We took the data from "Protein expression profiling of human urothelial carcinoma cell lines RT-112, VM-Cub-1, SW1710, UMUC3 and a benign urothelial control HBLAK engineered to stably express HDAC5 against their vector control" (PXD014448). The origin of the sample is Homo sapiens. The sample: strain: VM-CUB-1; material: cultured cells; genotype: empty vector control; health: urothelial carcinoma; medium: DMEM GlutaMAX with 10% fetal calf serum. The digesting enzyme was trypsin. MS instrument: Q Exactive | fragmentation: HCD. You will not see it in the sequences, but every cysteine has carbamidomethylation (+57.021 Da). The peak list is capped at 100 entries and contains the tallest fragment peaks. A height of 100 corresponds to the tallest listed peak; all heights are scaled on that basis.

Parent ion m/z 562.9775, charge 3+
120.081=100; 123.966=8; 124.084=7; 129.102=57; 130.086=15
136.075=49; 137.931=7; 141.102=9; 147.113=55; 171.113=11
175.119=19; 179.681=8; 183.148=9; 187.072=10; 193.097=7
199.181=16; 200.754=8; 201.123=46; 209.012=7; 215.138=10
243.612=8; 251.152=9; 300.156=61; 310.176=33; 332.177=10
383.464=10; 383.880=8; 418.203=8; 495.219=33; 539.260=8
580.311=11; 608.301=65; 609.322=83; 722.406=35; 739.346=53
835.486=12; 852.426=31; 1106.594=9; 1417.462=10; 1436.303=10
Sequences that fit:
1) DLEHLMLLIGELYK (confidence 0.99)
Chemical formula: C78H127N17O22S
Precursor error: +2.6 ppm
Bond coverage: 8 of 13
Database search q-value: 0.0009
Protein match: Nuclear pore complex protein Nup205 (NUP205, Q92621)
Residues: 438-451
Organism: Homo sapiens
Neutral mass: 1685.911 Da
Order not fixed by the main ion series: D1-H4, G10-L12
Annotated peaks: y1 at 147.113; y2 at 310.176; y5 at 609.322; y6 at 722.406; y7 at 835.486; b4 at 495.219; b5 at 608.301; b6 at 739.346; b7 at 852.426; y1-H2O at 129.102; y1-NH3 at 130.086; a2 at 201.123; a5 at 580.311; internal IG at 171.113; internal GE at 187.072; internal HL at 251.152; internal IGE at 300.156; immonium Y at 136.075